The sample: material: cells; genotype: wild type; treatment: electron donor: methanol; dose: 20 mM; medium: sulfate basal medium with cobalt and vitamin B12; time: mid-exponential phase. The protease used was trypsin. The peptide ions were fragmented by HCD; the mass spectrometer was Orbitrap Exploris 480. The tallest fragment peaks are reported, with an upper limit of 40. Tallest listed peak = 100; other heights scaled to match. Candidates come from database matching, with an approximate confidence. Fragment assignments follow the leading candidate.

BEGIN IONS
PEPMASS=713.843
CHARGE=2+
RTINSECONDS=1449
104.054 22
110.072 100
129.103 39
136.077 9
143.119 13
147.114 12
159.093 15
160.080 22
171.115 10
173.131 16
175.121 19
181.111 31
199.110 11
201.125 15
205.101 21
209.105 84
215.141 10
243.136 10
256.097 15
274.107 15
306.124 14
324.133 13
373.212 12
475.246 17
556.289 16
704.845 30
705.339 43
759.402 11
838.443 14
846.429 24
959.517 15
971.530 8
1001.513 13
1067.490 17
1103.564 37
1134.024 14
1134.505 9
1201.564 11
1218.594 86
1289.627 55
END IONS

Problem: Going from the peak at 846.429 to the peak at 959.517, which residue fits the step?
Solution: Spacing 113.088 -> leucine or isoleucine (L/I), residue mass 113.084.

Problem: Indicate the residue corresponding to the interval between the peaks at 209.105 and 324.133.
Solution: With a residue mass of 115.027, aspartate (D) matches the gap of 115.028.

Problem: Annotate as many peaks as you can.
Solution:
ion	m/z
y1 +R	175.121
y4 +GWG	475.246
y7 +GLN	759.402
y8 +S	846.429
y9 +L	959.517
y11 +GS	1103.564
y12 +D	1218.594
y13 +A	1289.627
b2 +HA	209.105
b3 +D	324.133
y12-17	1201.564
b3-18	306.124
a2	181.111
precursor-18(2+)	704.845
precursor-17(2+)	705.339
GL-28 internal	143.119
GL internal	171.115
SL-28 internal	173.131
SL internal	201.125
immonium H	110.072
immonium W	159.093

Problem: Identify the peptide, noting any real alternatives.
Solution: HADGSLSGLNGWGR
Certainty: 0.90
Could also be: none

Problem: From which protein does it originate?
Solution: YbhB/YbcL family Raf kinase inhibitor-like protein (C3Y92_19600, A0A4V0YRC5, Solidesulfovibrio carbinolicus), residues 84 to 97.

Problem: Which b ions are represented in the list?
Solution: b2 and b3.

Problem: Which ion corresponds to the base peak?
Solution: The peak at m/z 110.072 is assigned to immonium H, which represents the immonium ion of histidine.